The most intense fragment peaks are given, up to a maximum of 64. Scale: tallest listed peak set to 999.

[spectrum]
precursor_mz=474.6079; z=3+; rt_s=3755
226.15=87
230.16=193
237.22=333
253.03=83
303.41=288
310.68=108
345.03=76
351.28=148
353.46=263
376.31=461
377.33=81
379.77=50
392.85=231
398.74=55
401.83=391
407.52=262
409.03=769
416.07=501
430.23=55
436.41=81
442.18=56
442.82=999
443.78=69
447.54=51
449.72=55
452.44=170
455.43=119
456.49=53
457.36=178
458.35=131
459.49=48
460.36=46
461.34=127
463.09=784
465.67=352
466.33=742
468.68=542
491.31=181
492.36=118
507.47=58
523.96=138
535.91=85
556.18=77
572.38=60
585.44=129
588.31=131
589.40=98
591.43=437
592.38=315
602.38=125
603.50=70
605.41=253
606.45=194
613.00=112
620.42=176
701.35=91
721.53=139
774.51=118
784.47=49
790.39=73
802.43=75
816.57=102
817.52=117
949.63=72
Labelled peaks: y1 = 376.31; y2^2+ = 237.22; y3 = 620.42; y4 = 721.53; y7^2+ = 535.91; y8^2+ = 585.44; b2 = 253.03; b5 = 602.38; b6 = 701.35; b6^2+ = 351.28; b7 = 802.43; b7^2+ = 401.83; b8 = 949.63; b9^2+ = 523.96; y2-H2O = 455.43; b7-H2O = 784.47; b7-H2O^2+ = 392.85; b8-H2O^2+ = 466.33; precursor-H2O^3+ = 468.68; y1 iso1 = 377.33
Call: DHVLHVTFPK[+229.1629], confident, 99%
Mods: a TMT 6/10/11-plex tag on K10; Molecular formula: C64[13C]4H105N16[15N]O16; Bond coverage: 7 of 9; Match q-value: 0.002; Source protein: Poly(A)-specific ribonuclease PARN (PARN, O95453); Precursor neutral mass: 1420.802 Da; Order not shown by the fragments: D1-H2, L4-H5

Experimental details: The sample material stems from Homo sapiens. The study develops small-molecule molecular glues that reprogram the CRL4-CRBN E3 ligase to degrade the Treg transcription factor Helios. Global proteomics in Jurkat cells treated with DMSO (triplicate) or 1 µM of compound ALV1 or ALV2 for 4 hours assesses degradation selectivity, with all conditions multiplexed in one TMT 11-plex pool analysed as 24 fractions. Recorded for this sample: run type: fraction series; strain: Jurkat; material: cells; health: T-cell acute lymphoblastic leukemia cell line; time: 4 hours; tmt channels: vehicle (DMSO) x3, ALV1 1 µM, ALV2 1 µM; fraction: 14. Cleavage enzyme: trypsin. Which instrument and fragmentation? Orbitrap Fusion Lumos and CID. Low-resolution MS/MS; allow 0.5 m/z on fragment masses.